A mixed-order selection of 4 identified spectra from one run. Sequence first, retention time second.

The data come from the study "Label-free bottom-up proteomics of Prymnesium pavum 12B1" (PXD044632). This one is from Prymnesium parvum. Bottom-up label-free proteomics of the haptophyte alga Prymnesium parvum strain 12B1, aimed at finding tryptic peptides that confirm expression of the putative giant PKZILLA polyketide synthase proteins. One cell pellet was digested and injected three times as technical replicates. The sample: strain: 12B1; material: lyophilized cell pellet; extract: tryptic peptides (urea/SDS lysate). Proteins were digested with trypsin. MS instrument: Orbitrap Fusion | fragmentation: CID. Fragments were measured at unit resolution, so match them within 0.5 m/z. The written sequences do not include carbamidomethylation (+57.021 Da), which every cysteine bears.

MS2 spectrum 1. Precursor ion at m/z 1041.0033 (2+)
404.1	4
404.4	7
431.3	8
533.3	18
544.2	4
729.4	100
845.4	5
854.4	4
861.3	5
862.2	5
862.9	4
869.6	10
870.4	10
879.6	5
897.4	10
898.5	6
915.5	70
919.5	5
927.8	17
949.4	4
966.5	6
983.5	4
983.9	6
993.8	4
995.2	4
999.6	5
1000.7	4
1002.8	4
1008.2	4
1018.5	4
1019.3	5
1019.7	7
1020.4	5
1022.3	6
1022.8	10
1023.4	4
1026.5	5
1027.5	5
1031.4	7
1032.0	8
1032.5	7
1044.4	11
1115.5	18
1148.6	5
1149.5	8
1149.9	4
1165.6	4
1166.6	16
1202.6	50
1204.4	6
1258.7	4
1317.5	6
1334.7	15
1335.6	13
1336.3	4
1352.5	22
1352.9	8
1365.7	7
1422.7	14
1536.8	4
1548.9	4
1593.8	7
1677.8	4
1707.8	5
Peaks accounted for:
404.4,y4
533.3,y5 +E
729.4,y7 +PV
915.5,y8 +W
1044.4,y9 +E
1115.5,y10 +A
1202.6,y11 +S
1365.7,y12 +Y
1422.7,y13 +G
1536.8,y14 +N
1593.8,y15 +G
1707.8,y16 +N
854.4,y16(2+)
927.8,y17(2+) +F
879.6,b8
966.5,b9 +S
1166.6,b11 +AE
1352.5,b12 +W
1548.9,b14 +PV
1677.8,b15 +E
897.4,y8-H2O
1026.5,y9-H2O
861.3,b8-H2O
949.4,b9-NH3
1019.7,b10-H2O
1148.6,b11-H2O
1149.5,b11-NH3
1334.7,b12-H2O
Top hit: IIFNGNGYSAEWPVEAASR (0.99)
tR = 99.1 min

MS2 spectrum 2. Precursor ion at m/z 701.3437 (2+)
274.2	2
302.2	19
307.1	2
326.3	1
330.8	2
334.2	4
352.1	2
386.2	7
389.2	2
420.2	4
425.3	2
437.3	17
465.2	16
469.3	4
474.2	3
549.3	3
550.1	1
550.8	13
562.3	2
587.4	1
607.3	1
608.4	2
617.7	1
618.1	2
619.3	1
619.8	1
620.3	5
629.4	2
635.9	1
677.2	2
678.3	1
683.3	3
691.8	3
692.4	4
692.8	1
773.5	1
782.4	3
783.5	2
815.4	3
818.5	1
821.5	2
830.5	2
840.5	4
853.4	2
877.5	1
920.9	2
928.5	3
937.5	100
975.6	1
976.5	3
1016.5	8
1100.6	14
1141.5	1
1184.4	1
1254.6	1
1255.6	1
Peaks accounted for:
386.2,y4
549.3,y5 +Y
620.3,y6 +A
840.5,y8 +GY
937.5,y9 +P
469.3,y9(2+)
1100.6,y10 +Y
550.8,y10(2+)
302.2,b3 +MGI
465.2,b4 +Y
562.3,b5 +P
782.4,b7 +GY
853.4,b8 +A
1016.5,b9 +Y
437.3,a4
692.4,precursor-H2O(2+)
Top hit: MGIYPGYAYPAAK (0.99)
tR = 78.1 min

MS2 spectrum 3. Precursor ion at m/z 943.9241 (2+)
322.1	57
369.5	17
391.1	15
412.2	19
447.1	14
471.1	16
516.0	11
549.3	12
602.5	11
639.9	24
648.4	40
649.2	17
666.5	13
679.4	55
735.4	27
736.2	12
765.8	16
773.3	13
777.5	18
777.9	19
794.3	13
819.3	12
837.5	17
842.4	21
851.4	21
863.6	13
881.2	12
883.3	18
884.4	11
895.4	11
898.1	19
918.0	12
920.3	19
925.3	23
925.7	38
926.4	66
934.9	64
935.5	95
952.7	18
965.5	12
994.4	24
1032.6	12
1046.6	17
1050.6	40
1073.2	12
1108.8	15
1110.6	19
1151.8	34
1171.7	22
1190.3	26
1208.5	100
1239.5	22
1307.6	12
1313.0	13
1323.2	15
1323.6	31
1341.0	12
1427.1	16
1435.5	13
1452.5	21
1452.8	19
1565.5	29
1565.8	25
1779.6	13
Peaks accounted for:
648.4,y6
777.5,y7 +E
935.5,y9 +GT
1050.6,y10 +D
1151.8,y11 +T
1208.5,y12 +G
1323.6,y13 +D
1452.5,y14 +E
1565.8,y15 +L
322.1,b3 +AHL
679.4,b6 +LED
837.5,b8 +GT
952.7,b9 +D
1110.6,b11 +GT
1239.5,b12 +E
1032.6,y10-H2O
819.3,b8-H2O
934.9,precursor-H2O(2+)
649.2,y6+i
Top hit: AHLLEDGTDGTETSNNGR (0.99)
tR = 33.5 min

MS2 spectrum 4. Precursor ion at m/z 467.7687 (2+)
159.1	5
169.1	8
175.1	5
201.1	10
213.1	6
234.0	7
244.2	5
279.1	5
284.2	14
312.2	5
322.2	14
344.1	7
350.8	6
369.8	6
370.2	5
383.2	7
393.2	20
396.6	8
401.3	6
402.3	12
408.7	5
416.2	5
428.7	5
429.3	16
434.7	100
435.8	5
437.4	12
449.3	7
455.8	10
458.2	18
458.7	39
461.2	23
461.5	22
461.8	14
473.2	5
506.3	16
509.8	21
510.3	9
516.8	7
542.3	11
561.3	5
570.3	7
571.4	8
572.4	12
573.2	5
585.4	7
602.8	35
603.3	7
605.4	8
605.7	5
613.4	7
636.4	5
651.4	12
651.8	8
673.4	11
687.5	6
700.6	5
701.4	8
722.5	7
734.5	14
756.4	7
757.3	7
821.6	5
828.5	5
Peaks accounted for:
175.1,y1 +R
322.2,y2 +F
393.2,y3 +A
506.3,y4 +L
605.4,y5 +V
734.5,y6 +E
201.1,b2 +LS
429.3,b4 +EV
542.3,b5 +L
613.4,b6 +A
402.3,y7-H2O(2+)
312.2,b3-H2O
401.3,a4
458.7,precursor-H2O(2+)
Top hit: LSEVLAFR (0.99)
tR = 74.5 min